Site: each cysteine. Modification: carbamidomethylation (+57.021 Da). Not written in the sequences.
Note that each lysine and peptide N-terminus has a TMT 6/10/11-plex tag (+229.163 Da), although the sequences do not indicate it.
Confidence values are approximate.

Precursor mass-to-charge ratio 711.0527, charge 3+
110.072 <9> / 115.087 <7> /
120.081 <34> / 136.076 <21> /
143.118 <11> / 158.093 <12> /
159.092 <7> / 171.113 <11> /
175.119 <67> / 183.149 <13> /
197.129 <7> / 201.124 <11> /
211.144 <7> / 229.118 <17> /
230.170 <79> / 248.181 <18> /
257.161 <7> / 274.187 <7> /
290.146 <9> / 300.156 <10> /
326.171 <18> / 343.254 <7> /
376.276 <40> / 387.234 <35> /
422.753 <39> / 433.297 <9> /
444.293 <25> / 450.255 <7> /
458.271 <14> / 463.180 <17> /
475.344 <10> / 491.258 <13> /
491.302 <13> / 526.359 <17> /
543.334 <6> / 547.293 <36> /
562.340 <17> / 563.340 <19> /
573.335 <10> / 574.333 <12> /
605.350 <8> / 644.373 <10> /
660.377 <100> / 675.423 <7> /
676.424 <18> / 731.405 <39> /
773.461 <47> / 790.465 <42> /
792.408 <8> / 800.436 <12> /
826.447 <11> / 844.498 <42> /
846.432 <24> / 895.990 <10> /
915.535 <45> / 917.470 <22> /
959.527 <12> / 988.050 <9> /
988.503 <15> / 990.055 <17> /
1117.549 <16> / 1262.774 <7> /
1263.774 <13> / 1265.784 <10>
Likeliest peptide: STELIAAVEAADSAEGLVR - 99%
Formula: C88[13C]4H156N23[15N]O33
Calculated monoisotopic mass: 2130.1371 Da
Explained intensity: 52%
Bond coverage: 15 of 18
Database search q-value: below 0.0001
Ion assignments: {"660.377": "b4", "230.170": "whole tag", "175.119": "y1", "773.461": "b5", "915.535": "b7", "844.498": "b6", "731.405": "y7", "547.293": "b3", "444.293": "y4", "846.432": "y8", "917.470": "y9", "229.118": "internal-VE", "1117.549": "y11", "988.503": "y10", "158.093": "y1-NH3", "201.124": "internal-VE-CO", "171.113": "internal-AV", "143.118": "internal-AV-CO", "300.156": "internal-AVE", "573.335": "y5", "644.373": "y6", "274.187": "y2", "257.161": "y2-NH3"}

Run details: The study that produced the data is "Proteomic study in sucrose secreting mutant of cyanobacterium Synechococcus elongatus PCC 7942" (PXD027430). Sample origin: Synechococcus elongatus PCC 7942 = FACHB-805. Proteomic analysis of a Synechococcus elongatus PCC 7942 strain engineered for inducible sucrose secretion, to see how sucrose export changes the proteome. Samples were TMT-labelled and pooled, so the single run holds several conditions mixed together. Recorded for this sample: strain: PCC 7942. Cleaved with trypsin. Measurements were performed with Q Exactive HF as the instrument.